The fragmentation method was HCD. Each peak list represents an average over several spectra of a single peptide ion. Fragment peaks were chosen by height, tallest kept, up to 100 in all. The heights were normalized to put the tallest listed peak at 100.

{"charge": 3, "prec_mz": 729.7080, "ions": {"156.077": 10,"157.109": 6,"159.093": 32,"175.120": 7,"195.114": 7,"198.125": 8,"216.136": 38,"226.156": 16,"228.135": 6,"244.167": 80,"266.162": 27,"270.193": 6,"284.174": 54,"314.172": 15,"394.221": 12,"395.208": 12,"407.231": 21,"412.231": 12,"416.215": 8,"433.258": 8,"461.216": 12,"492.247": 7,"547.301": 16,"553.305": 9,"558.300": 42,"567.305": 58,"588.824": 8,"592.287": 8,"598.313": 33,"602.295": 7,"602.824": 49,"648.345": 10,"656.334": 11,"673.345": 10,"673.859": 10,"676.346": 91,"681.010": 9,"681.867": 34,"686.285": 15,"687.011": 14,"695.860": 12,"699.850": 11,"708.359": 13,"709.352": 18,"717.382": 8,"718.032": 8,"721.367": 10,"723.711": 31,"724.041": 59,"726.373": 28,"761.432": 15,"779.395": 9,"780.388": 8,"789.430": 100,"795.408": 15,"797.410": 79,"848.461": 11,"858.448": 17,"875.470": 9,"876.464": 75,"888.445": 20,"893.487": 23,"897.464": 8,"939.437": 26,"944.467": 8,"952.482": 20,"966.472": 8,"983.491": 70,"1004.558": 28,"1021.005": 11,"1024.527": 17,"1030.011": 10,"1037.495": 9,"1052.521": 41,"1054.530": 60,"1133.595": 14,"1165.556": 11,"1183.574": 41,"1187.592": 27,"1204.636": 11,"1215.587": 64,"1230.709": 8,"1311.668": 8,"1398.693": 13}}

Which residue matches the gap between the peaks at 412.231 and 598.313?
Between the peaks lies a gap of 186.082, matching tryptophan (W), for which the residue mass is 186.079.

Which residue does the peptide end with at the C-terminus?
That is lysine (K).

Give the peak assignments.
y2+ 284.174, y3+ 412.231, y4+ 598.313, y5+ 726.373, y6+ 797.410, y7+ 983.491, y7++ 492.247, y8+ 1054.530, y9+ 1183.574, y9++ 592.287, y10+ 1311.668, y10++ 656.334, y11+ 1398.693, y11++ 699.850, b2+ 270.193, b3+ 433.258, b4+ 547.301, b5+ 676.346, b6+ 789.430, b7+ 876.464, b8+ 1004.558, b9+ 1133.595, b9++ 567.305, b10+ 1204.636, b10++ 602.824, b11++ 695.860, b13++ 795.408, b14++ 888.445, b15++ 952.482, b16++ 1021.005, y2-H2O+ 266.162, y3-H2O+ 394.221, y5-NH3+ 709.352, y6-NH3+ 780.388, y7-NH3+ 966.472, y8-NH3+ 1037.495, y9-H2O+ 1165.556, b7-H2O+ 858.448, b9-H2O++ 558.300, b10-NH3+ 1187.592, a5+ 648.345, a6+ 761.432, a7+ 848.461, precursor-H2O+++ 723.711, precursor-NH3+++ 724.041, internal SK-H2O 198.125, internal SK 216.136, internal SKEA 416.215, Imm-W 159.093

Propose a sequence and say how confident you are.
RIYNEISKEAWAQWQHK, secure